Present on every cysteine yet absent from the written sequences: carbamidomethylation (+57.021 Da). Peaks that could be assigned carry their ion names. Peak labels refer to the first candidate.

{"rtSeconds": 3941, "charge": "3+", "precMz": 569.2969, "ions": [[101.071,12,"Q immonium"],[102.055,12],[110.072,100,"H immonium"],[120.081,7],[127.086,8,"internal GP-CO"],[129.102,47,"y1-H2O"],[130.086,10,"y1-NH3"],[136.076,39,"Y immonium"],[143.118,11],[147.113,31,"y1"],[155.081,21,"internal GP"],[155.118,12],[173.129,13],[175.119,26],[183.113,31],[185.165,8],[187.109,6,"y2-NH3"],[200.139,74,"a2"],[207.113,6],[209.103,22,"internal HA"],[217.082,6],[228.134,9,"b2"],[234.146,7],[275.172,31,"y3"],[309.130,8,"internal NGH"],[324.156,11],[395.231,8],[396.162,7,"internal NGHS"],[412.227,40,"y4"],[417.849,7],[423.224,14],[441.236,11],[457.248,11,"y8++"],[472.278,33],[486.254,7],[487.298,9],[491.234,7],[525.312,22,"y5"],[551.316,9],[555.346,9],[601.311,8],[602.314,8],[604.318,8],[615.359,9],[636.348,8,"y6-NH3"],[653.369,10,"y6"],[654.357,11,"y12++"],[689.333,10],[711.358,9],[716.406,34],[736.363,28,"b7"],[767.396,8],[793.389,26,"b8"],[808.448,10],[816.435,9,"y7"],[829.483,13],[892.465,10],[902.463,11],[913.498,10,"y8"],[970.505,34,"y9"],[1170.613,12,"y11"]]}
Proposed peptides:
#1 NLNGHSIGPYQIHAGK (0.99)
Modifications: none
Molecular formula: C75H116N24O22
Calculated mass: 1704.8696 Da
Share of listed intensity explained: 62%
Cleavages seen: 11 of 15
Order not fixed by the main ion series: N1-L2, N3-G4, S6-I7, A14-G15

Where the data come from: Digestion of the proteins employed trypsin. Mass spectrometer: Q Exactive.